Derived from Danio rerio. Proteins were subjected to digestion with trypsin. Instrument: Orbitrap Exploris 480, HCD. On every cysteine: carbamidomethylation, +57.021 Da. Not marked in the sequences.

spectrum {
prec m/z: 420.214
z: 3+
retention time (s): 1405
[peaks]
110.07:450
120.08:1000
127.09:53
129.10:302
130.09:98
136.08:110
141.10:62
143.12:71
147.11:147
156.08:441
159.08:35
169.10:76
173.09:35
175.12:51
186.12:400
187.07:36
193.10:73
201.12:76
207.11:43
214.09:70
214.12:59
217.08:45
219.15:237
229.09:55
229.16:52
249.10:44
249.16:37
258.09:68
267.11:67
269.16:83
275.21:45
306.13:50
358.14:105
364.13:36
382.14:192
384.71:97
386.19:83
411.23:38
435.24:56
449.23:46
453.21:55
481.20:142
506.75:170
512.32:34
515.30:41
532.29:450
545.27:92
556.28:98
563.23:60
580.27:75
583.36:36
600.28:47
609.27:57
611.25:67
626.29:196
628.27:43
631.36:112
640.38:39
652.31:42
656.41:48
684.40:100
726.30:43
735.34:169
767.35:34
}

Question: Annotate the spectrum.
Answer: y1 +K 147.11 | y2 +K 275.21 | y3 +C 435.24 | y4 +P 532.29 | y5 +V 631.36 | y6++ +H 384.71 | y7++ +E 449.23 | y8++ +D 506.75 | y9++ +V 556.28 | b5 628.27 | y1-H2O 129.10 | y1-NH3 130.09 | a2 219.15 | a5 600.28 | internal EH-H2O 249.10 | internal PC 258.09 | internal EH 267.11 | internal DEH-H2O 364.13 | internal DEH 382.14 | internal PCK 386.19 | internal VDEH 481.20 | imm H 110.07 | imm F 120.08

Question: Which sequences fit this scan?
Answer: FVDEHVPCKK (0.99)

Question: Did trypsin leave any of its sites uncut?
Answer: missed=1; after K9.